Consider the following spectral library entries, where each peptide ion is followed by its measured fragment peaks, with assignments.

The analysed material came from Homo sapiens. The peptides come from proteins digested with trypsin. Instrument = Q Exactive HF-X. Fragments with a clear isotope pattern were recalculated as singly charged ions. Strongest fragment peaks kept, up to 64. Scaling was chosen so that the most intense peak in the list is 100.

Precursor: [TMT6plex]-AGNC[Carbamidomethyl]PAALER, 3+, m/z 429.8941
101.071;6,
102.055;11 immonium E,
110.071;85,
112.087;9 immonium R-NH3,
115.050;9,
115.086;7,
116.016;26,
116.070;7,
120.081;7,
133.043;53 immonium C(cam),
136.076;7,
141.102;14 internal PA-CO,
157.133;8 internal AL-CO,
158.092;14 y1-NH3,
169.097;15 internal PA,
172.072;11 internal GN,
175.119;79 y1,
185.128;9 internal AL,
214.145;14,
230.170;89 intact tag,
236.639;22,
239.657;10,
240.134;23 internal PAA,
243.134;8 internal LE,
245.153;15,
248.181;7,
269.124;12,
287.135;14 y2-NH3,
301.207;36 b1,
301.243;6,
304.161;14 y2,
317.202;25,
329.237;19,
331.218;23,
343.254;12,
358.229;69 b2,
359.214;7,
360.028;9,
376.275;56,
377.224;8,
386.260;8,
402.291;27,
417.245;22 y3,
444.276;34 a3,
446.245;7,
447.313;10,
472.272;100 b3,
475.347;7,
488.282;57 y4,
489.300;30,
489.360;16,
513.335;27,
524.266;7,
541.293;35,
559.320;54 y5,
561.272;28,
570.254;7,
604.307;40 a4,
615.276;7 b4-NH3,
632.302;52 b4,
656.372;74 y6,
701.408;8,
703.424;7,
1287.774;18
Estimated confidence: 99%

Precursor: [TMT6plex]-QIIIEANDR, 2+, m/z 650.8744
102.055;5 immonium E,
110.071;20,
112.087;5 immonium R-NH3,
116.071;4,
120.081;100,
136.076;3,
157.133;3,
158.092;9 y1-NH3,
173.150;7,
175.119;52 y1,
175.157;5,
186.153;4,
188.160;6,
217.097;6,
230.170;78 intact tag,
232.141;4,
248.181;4,
273.119;4 y2-NH3,
287.192;8,
290.114;37,
290.146;15 y2,
315.260;3,
330.234;18 a1,
343.255;4,
358.229;37 b1,
359.135;21,
365.273;4,
365.775;4,
367.229;5,
376.276;14,
414.292;6,
417.221;7,
428.156;22,
446.167;7,
471.313;14 b2,
475.226;7 y4,
477.302;12,
478.805;4,
504.253;15,
505.298;25,
564.335;13,
584.397;14 b3,
586.414;13,
587.290;15,
592.330;18,
656.312;3,
674.322;54,
697.481;5 b4,
738.321;16,
773.390;16,
826.523;5 b5,
830.441;6 y7,
860.423;13,
943.521;7 y8,
947.454;7,
1071.628;7,
1081.595;4,
1088.637;3,
1142.620;5,
1143.611;14,
1145.632;7,
1146.621;7,
1236.710;15,
1793.992;16
Estimated confidence: 99%

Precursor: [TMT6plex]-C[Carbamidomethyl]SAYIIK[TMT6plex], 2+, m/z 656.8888
101.071;7,
102.055;8,
110.071;26,
120.081;44,
136.076;16 immonium Y,
157.133;4,
158.092;6,
172.072;10,
173.150;6,
175.119;19,
188.160;6,
198.088;4,
212.103;4,
230.170;100 intact tag,
235.108;4,
248.181;10,
260.158;5,
288.203;14,
291.145;6,
298.138;6,
315.259;5,
319.140;9,
343.254;7,
359.212;6,
362.206;7 a1,
376.276;51 y1,
390.201;10 b1,
432.230;6,
447.313;5,
463.308;7,
472.296;11,
489.360;15 y2,
504.252;7,
517.282;8,
530.351;5,
564.265;9,
564.357;4,
600.355;14,
602.444;7 y3,
666.330;4,
667.332;6,
683.341;4 a4,
711.334;16 b4,
722.325;15,
744.409;4,
785.434;10,
824.417;16 b5,
856.474;8,
881.444;4,
908.424;5,
923.576;6 y6,
937.503;7 b6,
995.457;7,
1101.667;7,
1154.645;6,
1156.541;11,
1156.641;37,
1197.591;5,
1219.639;7,
1230.712;12,
1312.662;15,
1312.765;92 p,
1329.779;5,
1631.899;5
Estimated confidence: 90%

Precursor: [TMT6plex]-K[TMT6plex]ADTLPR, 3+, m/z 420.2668
101.071;2,
110.071;8,
112.087;5 immonium R-NH3,
115.087;5,
116.071;4,
120.081;15,
136.076;3,
140.082;4,
158.092;10 y1-NH3,
171.138;3,
172.072;2,
175.119;36 y1,
186.091;2,
187.144;3,
229.130;2,
230.170;19 intact tag,
231.113;11,
248.181;2,
249.123;4,
250.127;5,
255.145;16 y2-NH3,
259.140;3,
260.111;4,
272.172;5 y2,
276.167;8,
305.660;3,
359.240;14,
371.238;2,
376.275;4,
386.153;2,
390.254;6,
431.305;2,
442.280;2,
450.777;6,
482.255;3,
486.303;19 y4,
544.291;2,
545.293;6,
559.433;5 a1,
561.319;5,
562.320;13,
617.369;7,
630.469;3 a2,
658.464;3 b2,
672.365;3 y6,
743.426;5,
746.432;3,
773.492;31 b3,
830.514;3,
846.545;5 a4,
874.539;15 b4,
901.554;32,
943.531;7,
946.535;7,
948.557;3,
949.555;4,
959.629;10 a5,
987.624;7 b5,
1014.637;7,
1029.622;7,
1083.633;5,
1087.644;4,
1101.660;98,
1258.787;100 p
Estimated confidence: 99%

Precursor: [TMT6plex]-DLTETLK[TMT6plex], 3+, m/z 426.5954
101.071;2,
102.055;17 immonium E,
110.071;6,
112.112;2,
120.081;3,
124.112;1,
133.043;2,
136.076;1,
141.139;3,
167.082;3,
173.149;1,
175.119;2,
178.064;1,
185.092;2,
187.144;13,
195.077;2,
197.128;2,
203.102;1,
213.087;3,
215.647;1,
230.170;19 intact tag,
245.184;3 y2^2+,
248.181;3,
258.191;2,
271.163;4,
273.212;1,
280.166;1,
289.162;2,
304.014;1,
313.243;1,
331.254;2,
345.197;40 b1,
359.249;3 y1-NH3,
367.270;3,
376.276;100 y1,
386.260;1,
409.292;8,
428.752;1,
430.286;12 a2,
433.297;2,
458.281;29 b2,
489.360;37 y2,
515.303;7,
515.339;2,
522.295;3,
531.333;4 a3,
541.318;28 b3-H2O,
559.329;23 b3,
564.219;2,
586.375;1,
590.408;15 y3,
616.350;1,
644.346;3,
660.377;8 a4,
670.361;3 b4-H2O,
683.427;1,
684.206;1,
688.372;28 b4,
701.441;3 y4-H2O,
719.450;1 y4,
745.392;2,
761.425;2 a5,
771.410;9 b5-H2O,
789.421;3 b5
Estimated confidence: 98%